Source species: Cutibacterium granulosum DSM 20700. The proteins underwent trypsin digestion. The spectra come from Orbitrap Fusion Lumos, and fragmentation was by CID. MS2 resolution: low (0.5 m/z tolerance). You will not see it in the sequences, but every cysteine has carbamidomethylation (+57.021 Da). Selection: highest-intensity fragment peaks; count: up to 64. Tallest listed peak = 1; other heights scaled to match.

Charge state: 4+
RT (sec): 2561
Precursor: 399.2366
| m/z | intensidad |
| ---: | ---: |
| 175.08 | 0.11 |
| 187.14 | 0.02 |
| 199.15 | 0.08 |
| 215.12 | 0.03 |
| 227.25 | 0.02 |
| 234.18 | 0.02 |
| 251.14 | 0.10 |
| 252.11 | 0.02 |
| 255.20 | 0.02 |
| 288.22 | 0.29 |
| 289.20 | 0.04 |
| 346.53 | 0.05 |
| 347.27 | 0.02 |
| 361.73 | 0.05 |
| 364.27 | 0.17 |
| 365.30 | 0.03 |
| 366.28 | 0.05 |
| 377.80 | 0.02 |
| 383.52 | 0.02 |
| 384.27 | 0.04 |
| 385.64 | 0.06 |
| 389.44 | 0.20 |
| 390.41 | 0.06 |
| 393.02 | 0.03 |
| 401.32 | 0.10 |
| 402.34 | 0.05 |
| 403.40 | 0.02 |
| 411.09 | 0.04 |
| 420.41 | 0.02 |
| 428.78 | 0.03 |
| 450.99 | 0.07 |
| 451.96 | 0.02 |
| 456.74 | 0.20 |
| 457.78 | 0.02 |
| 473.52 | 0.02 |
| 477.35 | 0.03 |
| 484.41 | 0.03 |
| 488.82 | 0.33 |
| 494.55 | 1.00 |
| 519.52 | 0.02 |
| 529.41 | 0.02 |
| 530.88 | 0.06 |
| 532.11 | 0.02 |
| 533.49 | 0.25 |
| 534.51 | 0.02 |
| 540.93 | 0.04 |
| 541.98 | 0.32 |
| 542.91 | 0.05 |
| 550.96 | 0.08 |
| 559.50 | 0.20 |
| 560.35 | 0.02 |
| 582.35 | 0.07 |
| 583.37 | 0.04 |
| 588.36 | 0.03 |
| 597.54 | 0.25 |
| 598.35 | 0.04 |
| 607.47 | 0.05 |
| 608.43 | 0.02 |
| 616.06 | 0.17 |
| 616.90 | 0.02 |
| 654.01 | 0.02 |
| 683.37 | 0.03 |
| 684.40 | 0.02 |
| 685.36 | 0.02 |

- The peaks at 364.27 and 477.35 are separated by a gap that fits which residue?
  The residue mass of leucine or isoleucine (L/I) is 113.08, which matches the gap of 113.08.

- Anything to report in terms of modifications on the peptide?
  No, none to report.

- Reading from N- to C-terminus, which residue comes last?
  R, arginine.

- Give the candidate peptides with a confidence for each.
  LIHLGDRPYQLLR 0.99

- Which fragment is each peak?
  y1 at 175.08; a2 at 199.15; b2 at 227.25; y2 at 288.22; b3 at 364.27; b3 isotope at 365.30; y3 at 401.32; y11+++ at 456.74; b4 at 477.35; y12+++ at 494.55; y4 at 529.41; b9++ at 533.49; y9++ at 559.50; b10++ at 597.54; y10++ at 616.06

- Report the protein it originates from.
  Fe-S osidoreductase (L860_08670, A0A9X5LSH9), residues 161 to 173; number of other genes with the same peptide: 2.

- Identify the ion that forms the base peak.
  At m/z 494.55: y12+++, corresponding to the last 12 residues (IHLGDRPYQLLR), charge 3+.

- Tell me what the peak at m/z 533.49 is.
  Identity of m/z 533.49: b9++ - the first 9 residues (LIHLGDRPY), charge 2+.